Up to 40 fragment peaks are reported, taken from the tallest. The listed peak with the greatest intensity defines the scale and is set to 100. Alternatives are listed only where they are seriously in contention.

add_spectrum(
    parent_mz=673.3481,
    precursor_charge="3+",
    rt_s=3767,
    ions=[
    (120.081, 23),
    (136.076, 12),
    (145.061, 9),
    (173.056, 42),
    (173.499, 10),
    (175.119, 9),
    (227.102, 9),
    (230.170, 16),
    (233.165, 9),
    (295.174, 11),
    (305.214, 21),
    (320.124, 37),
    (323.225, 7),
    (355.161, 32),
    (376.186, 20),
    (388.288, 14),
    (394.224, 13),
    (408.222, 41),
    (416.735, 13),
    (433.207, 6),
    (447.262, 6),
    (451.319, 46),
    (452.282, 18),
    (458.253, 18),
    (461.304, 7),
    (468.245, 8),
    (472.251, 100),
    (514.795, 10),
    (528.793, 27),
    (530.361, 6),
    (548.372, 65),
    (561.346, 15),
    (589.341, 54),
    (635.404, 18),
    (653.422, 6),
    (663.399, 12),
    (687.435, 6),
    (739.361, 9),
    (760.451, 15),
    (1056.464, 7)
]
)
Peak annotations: 451.319 (y1 +K(tmtpro)); 739.361 (b4); 1056.464 (b7 +MEG); 416.735 (y4-17^2+); 120.081 (Imm-F); 305.214 (intact tag)
Peptide candidates:
- (tmtpro)-SSMEMEGIFNHK(tmtpro) | good, 90%
Monoisotopic mass: 2017.0258 Da; Precursor mass error: -1.7 ppm; Bonds covered: 3 of 11; Protein match: Triple functional domain protein (Trio, F1M0Z1); Position in protein: 1723-1734; Organism: Rattus norvegicus

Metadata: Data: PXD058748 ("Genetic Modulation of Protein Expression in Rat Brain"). The origin of the sample is Rattus norvegicus. Sample details: material: whole brain. Digestion protease: trypsin. Run on Orbitrap Fusion, fragmented with HCD.